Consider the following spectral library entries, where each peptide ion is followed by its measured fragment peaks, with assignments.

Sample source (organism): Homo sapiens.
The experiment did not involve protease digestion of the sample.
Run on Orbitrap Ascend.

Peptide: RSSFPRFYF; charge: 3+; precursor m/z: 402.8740
(110.0715 | 3),
(111.0077 | 8),
(112.0869 | 2) = Imm-R-NH3,
(119.0494 | 3),
(120.0808 | 100) = Imm-F,
(121.0649 | 2),
(123.0807 | 3),
(129.0183 | 23),
(129.1024 | 10),
(136.0758 | 30) = Imm-Y,
(139.0027 | 15),
(157.0137 | 4),
(157.1089 | 2),
(159.0923 | 5),
(163.1119 | 2),
(165.0551 | 3),
(166.0863 | 9) = y1,
(171.1382 | 2),
(179.1072 | 2),
(183.1497 | 3),
(184.0735 | 2),
(185.0917 | 2),
(185.1036 | 2),
(187.1123 | 1),
(188.0708 | 8),
(192.0660 | 3),
(193.0864 | 1),
(200.2712 | 1),
(205.0969 | 2),
(212.1399 | 3),
(223.1082 | 11),
(226.1305 | 4) = b2-H2O,
(228.7335 | 1),
(229.1224 | 1),
(235.0964 | 2),
(237.1350 | 4),
(244.1413 | 3) = b2,
(254.1615 | 7) = int(PR),
(259.1230 | 3),
(259.1554 | 4),
(285.1344 | 2),
(301.1432 | 2),
(303.1787 | 9) = a3,
(313.1630 | 2) = b3-H2O,
(319.5508 | 2),
(321.2180 | 2),
(331.1730 | 13) = b3,
(331.2101 | 2),
(337.7798 | 1),
(339.1610 | 2),
(340.1218 | 1),
(343.1194 | 2),
(343.1548 | 2),
(356.9870 | 2),
(357.1315 | 2),
(357.6885 | 2) = b6-NH3++,
(359.2053 | 2),
(366.7030 | 3),
(369.1545 | 6),
(384.2028 | 4),
(385.1284 | 5),
(385.1637 | 3),
(385.2366 | 3),
(731.3957 | 35) = b6
ID confidence: high

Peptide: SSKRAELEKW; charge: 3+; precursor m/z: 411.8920
(110.0714 | 6),
(120.0809 | 12),
(129.0661 | 4),
(129.1023 | 45),
(136.0759 | 11),
(147.0766 | 5) = a2,
(155.1266 | 5),
(159.0919 | 33) = Imm-W,
(161.0966 | 4),
(179.1071 | 4),
(181.1418 | 4),
(184.0738 | 8),
(188.0708 | 47),
(197.1374 | 4),
(205.0976 | 7) = y1,
(227.1281 | 9),
(240.1344 | 9),
(259.1229 | 6),
(270.1709 | 4),
(271.1546 | 28),
(303.1453 | 4),
(304.5162 | 4),
(307.2383 | 8),
(308.1263 | 5),
(334.1436 | 4),
(335.1449 | 17),
(341.1853 | 4),
(350.1379 | 4),
(352.1532 | 6),
(353.1558 | 40),
(367.1978 | 4),
(372.7211 | 5),
(374.2056 | 5),
(376.1531 | 4),
(377.2208 | 4),
(396.5606 | 5),
(420.7342 | 5),
(428.2571 | 6),
(451.2414 | 5) = b8++,
(471.7748 | 6),
(541.3396 | 19),
(551.7983 | 4),
(552.2983 | 5),
(556.2653 | 5),
(573.8168 | 6) = y9++,
(617.2506 | 7),
(659.3481 | 9) = b6,
(701.2734 | 7),
(727.4108 | 11),
(735.3970 | 10),
(772.4353 | 5) = b7,
(781.4334 | 4),
(814.4468 | 8),
(873.4808 | 8) = a8,
(901.4761 | 28) = b8,
(931.4984 | 6) = y7,
(1029.5723 | 17) = b9,
(1047.5790 | 40),
(1059.5970 | 21) = y8,
(1074.5962 | 42),
(1146.6262 | 14) = y9,
(1197.6442 | 8),
(1215.6392 | 13),
(1233.6605 | 100) = precursor
ID confidence: very high

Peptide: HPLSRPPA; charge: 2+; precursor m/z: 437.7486
(110.0714 | 30) = Imm-H,
(129.1023 | 3),
(136.0758 | 3),
(183.1495 | 6) = int(PL-CO),
(187.1080 | 3) = y2,
(211.1441 | 1) = int(PL),
(227.1137 | 1),
(235.1192 | 11) = b2,
(284.1609 | 6) = y3,
(330.1931 | 5) = b3-H2O,
(357.2243 | 2) = int(LSR),
(454.2777 | 6) = int(PLSR),
(513.3163 | 1),
(527.2943 | 19) = y5,
(556.2997 | 3),
(596.2773 | 1),
(640.3783 | 25) = y6,
(653.3527 | 2),
(666.3931 | 2),
(719.4193 | 3) = y7-H2O,
(720.4053 | 1) = y7-NH3,
(737.4313 | 100) = y7,
(785.4432 | 4) = b7,
(856.4792 | 63),
(874.4902 | 21) = precursor
ID confidence: very high

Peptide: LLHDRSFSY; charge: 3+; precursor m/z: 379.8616
(110.0713 | 14) = Imm-H,
(116.0706 | 4),
(119.0492 | 13),
(120.0809 | 23) = Imm-F,
(123.0441 | 7),
(129.1023 | 20),
(136.0758 | 100) = Imm-Y,
(143.0942 | 4),
(147.0443 | 8),
(159.0654 | 24),
(165.0547 | 26),
(169.9660 | 6),
(173.9610 | 7),
(182.0814 | 26) = y1,
(187.1443 | 9),
(187.9766 | 7),
(199.1807 | 19) = a2,
(205.0985 | 3),
(212.1034 | 6),
(227.1756 | 3) = b2,
(230.9952 | 19),
(234.6197 | 3),
(246.0185 | 21),
(247.1444 | 5),
(247.9980 | 12),
(260.1971 | 5),
(275.1396 | 4),
(276.1711 | 4),
(281.1615 | 4),
(304.0245 | 4),
(311.1725 | 3),
(322.1523 | 4),
(345.1356 | 4),
(362.1331 | 3),
(399.2071 | 4),
(409.1953 | 3) = int(HDR),
(464.7547 | 3),
(478.2431 | 4) = int(RSFS),
(486.2361 | 4),
(503.7904 | 3),
(513.2540 | 4),
(535.3613 | 3),
(565.2711 | 4),
(575.2571 | 7),
(593.2668 | 8),
(615.3008 | 38),
(643.2971 | 6),
(643.3730 | 3),
(660.3227 | 11),
(684.3227 | 14),
(702.3344 | 20),
(712.3175 | 38),
(722.3948 | 29) = b6,
(728.3844 | 16),
(730.3273 | 47),
(732.4405 | 6),
(756.3820 | 10),
(825.4015 | 15),
(841.4720 | 43) = a7,
(843.4111 | 13),
(845.5313 | 8),
(869.4603 | 20) = b7,
(911.3965 | 9) = y7,
(956.4964 | 12) = b8
ID confidence: high